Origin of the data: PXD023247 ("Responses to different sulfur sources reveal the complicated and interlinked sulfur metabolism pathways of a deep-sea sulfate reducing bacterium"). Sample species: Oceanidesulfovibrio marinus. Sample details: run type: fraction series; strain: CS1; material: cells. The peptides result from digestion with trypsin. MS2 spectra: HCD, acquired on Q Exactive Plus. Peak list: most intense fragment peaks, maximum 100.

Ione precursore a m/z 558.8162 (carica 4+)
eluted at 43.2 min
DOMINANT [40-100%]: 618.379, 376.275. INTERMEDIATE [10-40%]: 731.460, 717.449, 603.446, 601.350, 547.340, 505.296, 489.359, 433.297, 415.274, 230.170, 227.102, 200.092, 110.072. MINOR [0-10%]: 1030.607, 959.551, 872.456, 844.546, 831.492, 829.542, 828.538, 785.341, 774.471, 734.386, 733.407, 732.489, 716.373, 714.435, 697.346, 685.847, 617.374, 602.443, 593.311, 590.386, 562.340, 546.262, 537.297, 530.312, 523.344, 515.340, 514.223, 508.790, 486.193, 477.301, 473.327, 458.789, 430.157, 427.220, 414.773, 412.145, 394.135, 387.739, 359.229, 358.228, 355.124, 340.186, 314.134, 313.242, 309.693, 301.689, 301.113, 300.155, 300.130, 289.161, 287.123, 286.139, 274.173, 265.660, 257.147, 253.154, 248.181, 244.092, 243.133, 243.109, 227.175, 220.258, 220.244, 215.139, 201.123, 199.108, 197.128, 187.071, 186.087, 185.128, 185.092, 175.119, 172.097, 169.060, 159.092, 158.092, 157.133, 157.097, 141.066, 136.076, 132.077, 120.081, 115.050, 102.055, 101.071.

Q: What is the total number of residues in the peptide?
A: Residue count: 19.

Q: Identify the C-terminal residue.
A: It is lysine (K).

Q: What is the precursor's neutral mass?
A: With 1.00728 as the proton mass, (m/z − 1.00728) × 4 = 2231.236 Da.

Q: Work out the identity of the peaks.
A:
mz,ion
101.071,immonium Q
102.055,immonium E
115.050,internal-GG
120.081,immonium F
157.097,internal-VG
157.133,internal-LA-CO
158.092,internal-GQ-CO
169.060,internal-GE-H2O
185.128,internal-LA
186.087,internal-GQ
187.071,internal-GE
215.139,internal-EL-CO
227.175,internal-LL
230.170,cleaved tag
243.109,internal-GGQ
243.133,internal-EL
244.092,internal-GGE
265.660,y3-NH3^2
274.173,y3^2
300.130,internal-GGQG
300.155,internal-GEL
301.113,internal-GGEG
309.693,y4^2
358.228,b2
376.275,y1
433.297,y2
477.301,a3
505.296,b3
530.312,y3-NH3
547.340,y3
590.386,a4
601.350,y4-NH3
618.379,b4
714.435,y5-NH3
717.449,b5
731.460,y5
774.471,b6
831.492,b7
844.546,y6
959.551,b8
1030.607,y8

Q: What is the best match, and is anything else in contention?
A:
1. [TMT6plex]-GAFIVGGQGGEGELLANGK[TMT6plex]: confident

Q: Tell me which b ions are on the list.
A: b2, b3, b4, b5, b6, b7 and b8.

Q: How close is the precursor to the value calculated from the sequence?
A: The theoretical m/z is 558.8152, which gives an error of +1.8 ppm.

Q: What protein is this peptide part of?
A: Twin-arginine translocation pathway signal protein (E8L03_08860, A0ABX6NEK2), residues 71 to 89; the same sequence is also encoded elsewhere (other genes: 1).